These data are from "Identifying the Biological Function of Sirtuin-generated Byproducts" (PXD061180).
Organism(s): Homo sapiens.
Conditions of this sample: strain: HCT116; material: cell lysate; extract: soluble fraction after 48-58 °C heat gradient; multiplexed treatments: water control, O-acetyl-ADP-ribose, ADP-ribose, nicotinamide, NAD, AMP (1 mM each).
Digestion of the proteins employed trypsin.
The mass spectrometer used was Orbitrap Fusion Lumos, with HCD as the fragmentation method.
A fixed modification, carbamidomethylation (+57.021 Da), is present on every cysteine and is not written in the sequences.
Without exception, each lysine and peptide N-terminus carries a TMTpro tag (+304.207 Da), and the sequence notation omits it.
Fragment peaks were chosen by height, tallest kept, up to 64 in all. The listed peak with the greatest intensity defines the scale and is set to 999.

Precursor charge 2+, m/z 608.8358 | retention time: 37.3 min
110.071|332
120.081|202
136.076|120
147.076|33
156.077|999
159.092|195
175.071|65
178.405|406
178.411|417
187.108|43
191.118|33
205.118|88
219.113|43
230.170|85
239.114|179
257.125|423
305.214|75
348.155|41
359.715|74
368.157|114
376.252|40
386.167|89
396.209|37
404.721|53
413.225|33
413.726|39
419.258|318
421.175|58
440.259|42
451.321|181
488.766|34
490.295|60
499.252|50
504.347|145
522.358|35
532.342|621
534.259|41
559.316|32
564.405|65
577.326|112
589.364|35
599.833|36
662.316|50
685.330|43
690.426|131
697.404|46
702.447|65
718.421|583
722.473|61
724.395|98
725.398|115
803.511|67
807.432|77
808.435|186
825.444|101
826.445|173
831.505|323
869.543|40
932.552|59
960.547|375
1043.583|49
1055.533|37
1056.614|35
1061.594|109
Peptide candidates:
1. NIWLETH: 0.99
PTMs: only the fixed ones | Calculated mass: 1215.6573 Da | Precursor mass error: -0.2 ppm | Backbone bonds with an ion: 6 of 6 | Species: Homo sapiens | Observed mass: 1215.657 Da | Order not fixed by the main ion series: none
Peak labels: 110.071 -> immonium H, 156.077 -> y1, 159.092 -> immonium W, 239.114 -> y2-H2O, 257.125 -> y2, 305.214 -> cleaved tag, 368.157 -> y3-H2O, 386.167 -> y3, 419.258 -> b1, 499.252 -> y4, 504.347 -> a2, 532.342 -> b2, 599.833 -> prec-H2O++, 685.330 -> y5, 690.426 -> a3, 718.421 -> b3, 803.511 -> a4, 831.505 -> b4, 932.552 -> a5, 960.547 -> b5, 1043.583 -> b6-H2O, 1061.594 -> b6